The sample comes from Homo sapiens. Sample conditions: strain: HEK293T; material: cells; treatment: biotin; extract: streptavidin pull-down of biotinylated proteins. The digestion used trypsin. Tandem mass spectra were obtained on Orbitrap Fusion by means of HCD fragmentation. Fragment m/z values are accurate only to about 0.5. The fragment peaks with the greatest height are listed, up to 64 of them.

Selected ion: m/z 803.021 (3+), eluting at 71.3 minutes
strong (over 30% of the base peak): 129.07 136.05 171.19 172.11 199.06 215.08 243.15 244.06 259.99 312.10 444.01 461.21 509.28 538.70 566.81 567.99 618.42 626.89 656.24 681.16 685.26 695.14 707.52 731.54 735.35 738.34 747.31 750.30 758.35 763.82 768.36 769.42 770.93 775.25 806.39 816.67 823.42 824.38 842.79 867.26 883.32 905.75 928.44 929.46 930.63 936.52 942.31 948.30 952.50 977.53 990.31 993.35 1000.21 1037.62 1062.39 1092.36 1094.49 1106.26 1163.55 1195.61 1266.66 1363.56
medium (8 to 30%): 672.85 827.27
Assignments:
823.42  y6
936.52  y7
1037.62  y8
1094.49  y9
1195.61  y10
1266.66  y11
243.15  b2
461.21  b4
768.36  b6
883.32  b7
750.30  b6-H2O
215.08  a2
136.05  Imm-Y
824.38  y6 13C
Assignment: [Carbamidomethyl]-NAFAC[Carbamidomethyl]FDEEATGTIQEDYLR - 0.85; else something unlisted - 0.15
Elemental formula: C103H151N27O38S; Calculated mass: 2406.0434 Da; Cleavages seen: 10 of 19; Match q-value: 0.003; Observed mass: 2406.041 Da